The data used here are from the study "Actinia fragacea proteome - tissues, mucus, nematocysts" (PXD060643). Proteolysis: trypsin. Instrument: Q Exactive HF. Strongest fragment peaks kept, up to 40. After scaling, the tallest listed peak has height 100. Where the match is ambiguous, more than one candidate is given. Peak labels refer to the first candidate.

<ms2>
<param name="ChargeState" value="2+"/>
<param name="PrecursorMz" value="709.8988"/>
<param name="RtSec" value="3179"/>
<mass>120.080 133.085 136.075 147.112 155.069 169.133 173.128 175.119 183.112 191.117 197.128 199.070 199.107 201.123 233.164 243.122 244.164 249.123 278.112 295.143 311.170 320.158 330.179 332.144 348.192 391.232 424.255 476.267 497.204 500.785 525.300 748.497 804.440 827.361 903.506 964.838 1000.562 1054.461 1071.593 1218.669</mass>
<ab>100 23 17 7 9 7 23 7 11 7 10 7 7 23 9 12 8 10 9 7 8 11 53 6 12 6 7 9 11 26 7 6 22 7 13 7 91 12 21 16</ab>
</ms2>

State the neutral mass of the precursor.
1417.783 Da, from (m/z − 1.00728) × 2.

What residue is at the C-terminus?
Lysine (K).

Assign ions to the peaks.
147.112  y1 +K
476.267  y4 +TEV
804.440  y7 +NLT
903.506  y8 +V
1000.562  y9 +P
500.785  y9²⁺
1071.593  y10 +A
1218.669  y11 +F
201.123  b2 +VT
348.192  b3 +F
183.112  b2-H2O
330.179  b3-H2O
173.128  a2
169.133  internal PV-CO
197.128  internal PV
249.123  internal TF
311.170  internal PVN
320.158  internal TFA
332.144  internal TTE
424.255  internal PVNL
525.300  internal PVNLT
120.080  immonium F

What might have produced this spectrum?
- VTFAPVNLTTEVK | 99%

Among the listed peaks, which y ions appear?
y1, y4, y7, y8, y9, y10 and y11.

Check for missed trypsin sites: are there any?
No missed sites.

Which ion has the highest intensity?
It is immonium F at m/z 120.080: the immonium ion of phenylalanine.